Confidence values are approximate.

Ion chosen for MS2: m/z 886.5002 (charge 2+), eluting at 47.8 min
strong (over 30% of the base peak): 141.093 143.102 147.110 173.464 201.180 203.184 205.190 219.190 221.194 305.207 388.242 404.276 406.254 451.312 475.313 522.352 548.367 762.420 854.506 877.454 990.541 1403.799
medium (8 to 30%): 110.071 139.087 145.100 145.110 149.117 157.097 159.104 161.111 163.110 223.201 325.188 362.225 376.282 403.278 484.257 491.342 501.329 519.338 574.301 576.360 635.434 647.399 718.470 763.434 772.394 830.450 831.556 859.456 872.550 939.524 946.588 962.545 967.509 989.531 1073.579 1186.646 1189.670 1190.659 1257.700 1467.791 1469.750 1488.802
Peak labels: 305.207 whole tag, 406.254 b1, 451.312 y1, 491.342 a2, 501.329 b2-H2O, 519.338 b2, 522.352 y2, 548.367 a3, 576.360 b3, 635.434 y3, 647.399 b4, 718.470 y4-CH4SO, 762.420 b5, 831.556 y5-CH4SO, 854.506 p-CH4SO++, 859.456 b6-H2O, 877.454 b6, 990.541 b7, 1186.646 b9-CH4SO, 1189.670 y9-CH4SO
Suggested sequence: [+304.2054]-TLGADDIM[+15.9949]LAK[+304.2054]
Confidence: very strong, 99%
Formula: C63[13C]14H134N18[15N]2O24S; Matched intensity: 36%; Bonds covered: 10 of 10

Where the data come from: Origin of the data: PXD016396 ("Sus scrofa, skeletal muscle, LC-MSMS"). Taxonomy: Sus scrofa domesticus. Weaned piglets were fed a control diet (1.31% lysine), a lysine-deficient diet (0.83%), or a lysine-deficient diet followed by rescue with the control level, to test whether satellite cells and the mTORC1 pathway mediate lysine-driven muscle growth. Longissimus dorsi muscle from day 28 was analysed by 8-plex iTRAQ proteomics, with the three diet groups multiplexed in each run. The sample: run type: fraction series; strain: Duroc x Landrace x Large White crossbred; material: longissimus dorsi skeletal muscle; multiplexed diets: control (1.31% lysine), lysine deficiency (0.83% lysine), lysine rescue, pooled reference; fraction: 12. The proteins underwent trypsin digestion. Precursors were fragmented using HCD; instrument: Orbitrap Fusion.